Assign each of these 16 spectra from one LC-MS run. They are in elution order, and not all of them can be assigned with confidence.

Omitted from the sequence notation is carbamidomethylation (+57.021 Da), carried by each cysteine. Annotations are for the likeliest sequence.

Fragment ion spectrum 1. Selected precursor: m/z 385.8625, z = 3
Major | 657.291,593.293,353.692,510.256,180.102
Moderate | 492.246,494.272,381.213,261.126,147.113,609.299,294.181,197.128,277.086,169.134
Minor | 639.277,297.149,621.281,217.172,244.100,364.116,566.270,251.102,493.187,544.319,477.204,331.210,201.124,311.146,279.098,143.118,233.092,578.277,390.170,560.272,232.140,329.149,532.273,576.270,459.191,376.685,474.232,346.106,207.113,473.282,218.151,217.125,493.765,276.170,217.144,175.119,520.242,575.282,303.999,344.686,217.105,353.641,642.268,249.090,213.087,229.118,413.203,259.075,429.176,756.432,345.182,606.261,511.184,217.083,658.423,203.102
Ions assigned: -
Possible identities: no peptide assigned

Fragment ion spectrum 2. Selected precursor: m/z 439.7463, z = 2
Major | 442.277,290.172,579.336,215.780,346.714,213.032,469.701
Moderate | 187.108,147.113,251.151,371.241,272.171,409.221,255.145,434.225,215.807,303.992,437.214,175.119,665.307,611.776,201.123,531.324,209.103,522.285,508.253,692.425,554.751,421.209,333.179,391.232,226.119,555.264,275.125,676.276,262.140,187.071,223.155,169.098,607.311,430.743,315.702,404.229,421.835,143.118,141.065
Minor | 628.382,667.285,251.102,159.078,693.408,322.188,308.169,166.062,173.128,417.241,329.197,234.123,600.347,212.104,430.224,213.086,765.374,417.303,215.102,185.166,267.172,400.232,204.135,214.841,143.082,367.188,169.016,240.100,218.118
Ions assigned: -
Possible identities: not identified

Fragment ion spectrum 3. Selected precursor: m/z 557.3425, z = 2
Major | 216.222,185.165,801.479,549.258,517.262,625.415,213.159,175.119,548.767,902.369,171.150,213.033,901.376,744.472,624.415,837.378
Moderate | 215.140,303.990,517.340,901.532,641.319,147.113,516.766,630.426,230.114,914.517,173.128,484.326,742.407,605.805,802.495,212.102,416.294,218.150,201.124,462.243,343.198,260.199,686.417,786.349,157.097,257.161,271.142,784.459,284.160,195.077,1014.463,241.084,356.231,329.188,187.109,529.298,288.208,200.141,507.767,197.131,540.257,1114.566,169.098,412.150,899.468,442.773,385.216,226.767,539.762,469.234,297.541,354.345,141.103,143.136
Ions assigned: -
Possible identities: no reliable match

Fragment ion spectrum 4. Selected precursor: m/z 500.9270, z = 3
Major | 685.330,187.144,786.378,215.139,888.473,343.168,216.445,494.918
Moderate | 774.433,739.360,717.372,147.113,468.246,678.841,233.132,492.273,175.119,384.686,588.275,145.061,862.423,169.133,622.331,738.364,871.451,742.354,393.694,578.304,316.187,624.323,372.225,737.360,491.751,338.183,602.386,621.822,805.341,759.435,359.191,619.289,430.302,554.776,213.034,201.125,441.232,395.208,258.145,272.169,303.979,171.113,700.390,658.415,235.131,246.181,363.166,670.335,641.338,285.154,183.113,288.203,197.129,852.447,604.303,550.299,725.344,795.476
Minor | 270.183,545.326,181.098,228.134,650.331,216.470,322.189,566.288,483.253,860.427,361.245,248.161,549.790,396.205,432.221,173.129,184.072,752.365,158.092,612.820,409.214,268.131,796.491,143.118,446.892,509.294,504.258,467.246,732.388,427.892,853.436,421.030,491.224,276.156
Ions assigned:
147.113: y1
258.145: y2-H2O
276.156: y2
494.918: prec-H2O(3+)
504.258: y4
554.776: b9-H2O(2+)
566.288: y9(2+)
604.303: b10-H2O(2+)
619.289: y5
641.338: b5
732.388: y6
752.365: b6-NH3
860.427: y7
Possible identities:
1) QQLRDQLDEVEK: 0.70
2) another sequence or form: 0.30
Likely interfering peptide: INGDLQITK (2+, m/z 501.29): b2 228.134, y2 248.161, b3 285.154, y3 361.245, y5 602.386, y7 774.433, y8 888.473

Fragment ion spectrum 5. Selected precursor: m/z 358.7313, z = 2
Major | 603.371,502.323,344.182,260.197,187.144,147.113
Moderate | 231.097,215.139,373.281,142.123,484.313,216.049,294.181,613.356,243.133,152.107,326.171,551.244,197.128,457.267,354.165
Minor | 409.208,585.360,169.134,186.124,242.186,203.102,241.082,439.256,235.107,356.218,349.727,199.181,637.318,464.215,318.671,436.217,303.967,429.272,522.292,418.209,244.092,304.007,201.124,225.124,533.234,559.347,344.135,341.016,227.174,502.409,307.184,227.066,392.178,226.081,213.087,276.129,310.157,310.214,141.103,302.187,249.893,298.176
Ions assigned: -
Possible identities: unknown
Several fragments fit a peptide of similar m/z: SGKYDLDFK (3+, m/z 358.18): y1 147.113, y2 294.181, y3 409.208, b4 436.217, y4 522.292, b5 551.244, y5 637.318

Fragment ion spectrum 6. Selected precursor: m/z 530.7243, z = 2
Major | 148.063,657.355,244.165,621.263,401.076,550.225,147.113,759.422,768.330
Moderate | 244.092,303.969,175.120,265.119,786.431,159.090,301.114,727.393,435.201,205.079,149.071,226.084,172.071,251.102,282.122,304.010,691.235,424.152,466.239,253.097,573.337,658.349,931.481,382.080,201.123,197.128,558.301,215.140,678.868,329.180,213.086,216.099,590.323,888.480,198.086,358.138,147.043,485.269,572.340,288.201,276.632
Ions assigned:
175.120: y1
265.119: a2
435.201: y3
550.225: y4
621.263: y5
768.330: y6
Possible identities:
1) EYFADMER: 0.90
From protein: DNA topoisomerase 2 (TOP2B, A0AAA9T1Q6)

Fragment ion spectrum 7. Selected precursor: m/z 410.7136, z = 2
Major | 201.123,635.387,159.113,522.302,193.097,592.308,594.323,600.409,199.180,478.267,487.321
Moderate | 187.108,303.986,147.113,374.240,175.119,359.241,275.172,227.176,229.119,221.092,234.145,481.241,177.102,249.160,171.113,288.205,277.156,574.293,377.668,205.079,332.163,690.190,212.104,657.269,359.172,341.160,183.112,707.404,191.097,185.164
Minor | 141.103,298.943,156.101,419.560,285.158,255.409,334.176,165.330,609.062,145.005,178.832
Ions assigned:
147.113: y1
201.123: a2
229.119: b2
234.145: y2
332.163: int(PFS)
359.172: int(NPF)
478.267: y4
574.293: y5-H2O
592.308: y5
Possible identities:
1) DINPFSK: 0.40
2) another sequence or form: 0.60

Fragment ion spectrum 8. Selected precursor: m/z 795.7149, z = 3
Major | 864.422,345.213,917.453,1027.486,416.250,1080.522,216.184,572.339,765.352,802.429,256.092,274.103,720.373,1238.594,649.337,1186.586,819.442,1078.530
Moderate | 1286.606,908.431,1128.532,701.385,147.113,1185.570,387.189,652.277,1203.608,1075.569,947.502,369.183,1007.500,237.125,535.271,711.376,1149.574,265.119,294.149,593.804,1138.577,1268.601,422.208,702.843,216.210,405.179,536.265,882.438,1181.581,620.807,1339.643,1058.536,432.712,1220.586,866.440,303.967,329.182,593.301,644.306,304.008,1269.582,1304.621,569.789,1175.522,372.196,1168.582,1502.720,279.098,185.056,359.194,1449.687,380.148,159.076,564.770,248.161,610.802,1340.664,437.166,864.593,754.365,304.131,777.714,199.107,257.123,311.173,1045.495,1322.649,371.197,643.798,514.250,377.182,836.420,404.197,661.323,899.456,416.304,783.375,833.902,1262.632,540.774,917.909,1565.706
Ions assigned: -
Possible identities: not identified
Several fragments fit a peptide of similar m/z: DSAIQQQVANLQM[Oxidation]K (2+, m/z 795.40): y1 147.113, b3 274.103, y2 294.149, b4 387.189, y3 422.208, y5 649.337, y6 720.373, y7 819.442, y8 947.502, y10 1203.608

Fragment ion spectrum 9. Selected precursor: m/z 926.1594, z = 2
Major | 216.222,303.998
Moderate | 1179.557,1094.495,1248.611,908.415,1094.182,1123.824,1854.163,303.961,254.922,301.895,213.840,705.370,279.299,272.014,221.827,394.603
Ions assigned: -
Possible identities: no confident match

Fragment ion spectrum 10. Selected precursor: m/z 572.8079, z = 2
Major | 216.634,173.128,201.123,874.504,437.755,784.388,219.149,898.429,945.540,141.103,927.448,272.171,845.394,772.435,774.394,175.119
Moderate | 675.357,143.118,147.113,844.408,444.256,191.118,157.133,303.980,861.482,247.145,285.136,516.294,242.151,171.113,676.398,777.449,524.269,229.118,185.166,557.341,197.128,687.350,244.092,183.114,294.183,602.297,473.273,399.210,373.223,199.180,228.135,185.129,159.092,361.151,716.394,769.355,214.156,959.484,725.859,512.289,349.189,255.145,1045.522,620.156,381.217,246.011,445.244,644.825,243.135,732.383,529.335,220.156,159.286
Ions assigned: -
Possible identities: no reliable match

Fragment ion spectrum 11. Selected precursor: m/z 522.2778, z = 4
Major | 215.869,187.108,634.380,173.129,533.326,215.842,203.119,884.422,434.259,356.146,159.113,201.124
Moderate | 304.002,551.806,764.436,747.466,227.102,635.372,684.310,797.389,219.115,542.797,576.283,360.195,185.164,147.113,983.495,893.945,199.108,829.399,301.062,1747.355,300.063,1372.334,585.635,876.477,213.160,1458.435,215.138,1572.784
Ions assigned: -
Possible identities: unidentified

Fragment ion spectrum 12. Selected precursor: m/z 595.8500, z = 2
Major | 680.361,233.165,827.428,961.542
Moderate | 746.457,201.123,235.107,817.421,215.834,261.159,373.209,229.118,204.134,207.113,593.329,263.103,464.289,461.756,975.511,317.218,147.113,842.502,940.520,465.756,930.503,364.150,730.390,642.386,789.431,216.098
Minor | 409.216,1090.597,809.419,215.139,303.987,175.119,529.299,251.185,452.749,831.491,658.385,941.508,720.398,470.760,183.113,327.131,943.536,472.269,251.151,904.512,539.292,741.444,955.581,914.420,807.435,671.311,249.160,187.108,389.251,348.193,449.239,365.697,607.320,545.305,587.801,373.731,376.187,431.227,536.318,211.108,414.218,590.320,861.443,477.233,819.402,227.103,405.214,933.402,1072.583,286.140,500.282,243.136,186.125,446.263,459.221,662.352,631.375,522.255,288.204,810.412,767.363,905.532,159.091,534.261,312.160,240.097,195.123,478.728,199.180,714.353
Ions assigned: -
Possible identities: unidentified
Several fragments fit a peptide of similar m/z: DFISHFEGLK (2+, m/z 596.80): y1 147.113, b2 263.103, y3 317.218, b3 376.187, y4 446.263, y5 593.329, y6 730.390, y7 817.421, y8 930.503

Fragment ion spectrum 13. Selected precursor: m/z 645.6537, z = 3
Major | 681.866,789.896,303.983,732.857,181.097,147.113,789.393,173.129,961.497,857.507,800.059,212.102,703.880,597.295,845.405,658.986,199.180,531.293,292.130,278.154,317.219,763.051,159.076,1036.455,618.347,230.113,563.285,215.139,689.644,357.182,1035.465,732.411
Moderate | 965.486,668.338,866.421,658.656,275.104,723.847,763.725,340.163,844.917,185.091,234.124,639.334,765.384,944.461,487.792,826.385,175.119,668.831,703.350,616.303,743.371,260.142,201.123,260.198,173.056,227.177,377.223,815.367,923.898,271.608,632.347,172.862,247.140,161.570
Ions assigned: -
Possible identities: unassigned

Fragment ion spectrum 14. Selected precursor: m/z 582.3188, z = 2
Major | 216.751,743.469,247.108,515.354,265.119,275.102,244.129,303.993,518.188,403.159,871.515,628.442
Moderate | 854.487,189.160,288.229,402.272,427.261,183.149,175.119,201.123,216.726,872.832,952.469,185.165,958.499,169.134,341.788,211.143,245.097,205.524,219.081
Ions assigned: -
Possible identities: not identified

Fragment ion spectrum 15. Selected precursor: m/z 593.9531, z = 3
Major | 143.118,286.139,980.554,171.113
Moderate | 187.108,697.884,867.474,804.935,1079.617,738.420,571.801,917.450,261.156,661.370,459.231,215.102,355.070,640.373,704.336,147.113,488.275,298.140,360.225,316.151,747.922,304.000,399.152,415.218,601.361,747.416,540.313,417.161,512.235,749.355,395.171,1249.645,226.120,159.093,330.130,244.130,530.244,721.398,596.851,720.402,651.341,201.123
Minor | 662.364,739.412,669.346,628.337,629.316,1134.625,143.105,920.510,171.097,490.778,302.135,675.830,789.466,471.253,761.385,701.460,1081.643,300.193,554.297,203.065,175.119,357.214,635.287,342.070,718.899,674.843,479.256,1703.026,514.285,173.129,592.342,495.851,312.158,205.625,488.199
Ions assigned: -
Possible identities: none found
Several fragments fit a peptide of similar m/z: GLDVDSLVIEHIQVNK (3+, m/z 593.66): y1 147.113, b2 171.113, y2 261.156, b3 286.139, y3 360.225, y6 738.420, y7 867.474, y8 980.554, y9 1079.617

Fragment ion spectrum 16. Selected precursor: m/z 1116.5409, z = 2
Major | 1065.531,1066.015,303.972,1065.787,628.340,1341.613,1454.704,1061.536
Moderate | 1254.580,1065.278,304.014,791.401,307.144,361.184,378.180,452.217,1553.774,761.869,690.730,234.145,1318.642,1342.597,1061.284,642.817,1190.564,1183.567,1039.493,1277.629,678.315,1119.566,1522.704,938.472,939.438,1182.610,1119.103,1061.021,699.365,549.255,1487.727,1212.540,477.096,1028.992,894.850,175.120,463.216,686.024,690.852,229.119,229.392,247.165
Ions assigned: -
Possible identities: unidentified

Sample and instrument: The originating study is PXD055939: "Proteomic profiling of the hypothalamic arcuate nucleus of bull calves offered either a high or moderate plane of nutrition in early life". Origin (species): Bos taurus. Sample details: material: hypothalamic arcuate nucleus. Protease: trypsin. How were the spectra acquired? On Q Exactive HF, using HCD.